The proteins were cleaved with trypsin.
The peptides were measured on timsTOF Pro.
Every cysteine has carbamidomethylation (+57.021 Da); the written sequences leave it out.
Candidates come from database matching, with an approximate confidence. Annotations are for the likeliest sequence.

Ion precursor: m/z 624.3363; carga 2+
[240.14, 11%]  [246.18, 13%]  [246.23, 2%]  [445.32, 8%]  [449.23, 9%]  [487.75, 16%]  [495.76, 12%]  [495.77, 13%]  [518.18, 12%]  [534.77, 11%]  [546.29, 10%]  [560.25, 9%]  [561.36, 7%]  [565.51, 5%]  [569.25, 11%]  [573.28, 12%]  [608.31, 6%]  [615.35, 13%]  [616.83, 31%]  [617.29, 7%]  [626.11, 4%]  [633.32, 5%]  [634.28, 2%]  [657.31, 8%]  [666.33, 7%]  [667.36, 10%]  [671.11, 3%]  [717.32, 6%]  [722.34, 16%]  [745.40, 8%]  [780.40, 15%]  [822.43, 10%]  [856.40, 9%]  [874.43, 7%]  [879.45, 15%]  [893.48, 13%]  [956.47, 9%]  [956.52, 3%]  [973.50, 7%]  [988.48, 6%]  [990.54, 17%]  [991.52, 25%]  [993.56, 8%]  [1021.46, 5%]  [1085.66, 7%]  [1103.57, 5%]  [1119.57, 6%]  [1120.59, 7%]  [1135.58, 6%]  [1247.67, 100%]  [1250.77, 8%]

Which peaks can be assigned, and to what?
240.14 b2-H2O | 495.77 y8(2+) | 666.33 y5 | 745.40 b6 | 780.40 y6 | 856.40 b7-H2O | 874.43 b7 | 893.48 y7 | 973.50 y8-NH3 | 988.48 b8 | 990.54 y8 | 1119.57 y9 | 1247.67 p

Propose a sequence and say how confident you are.
  KEPLNYENIK, 99%

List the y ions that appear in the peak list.
y5, y6, y7, y8 and y9.

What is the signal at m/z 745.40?
m/z 745.40 is labelled b6, which refers to the first 6 residues (KEPLNY), charge 1+.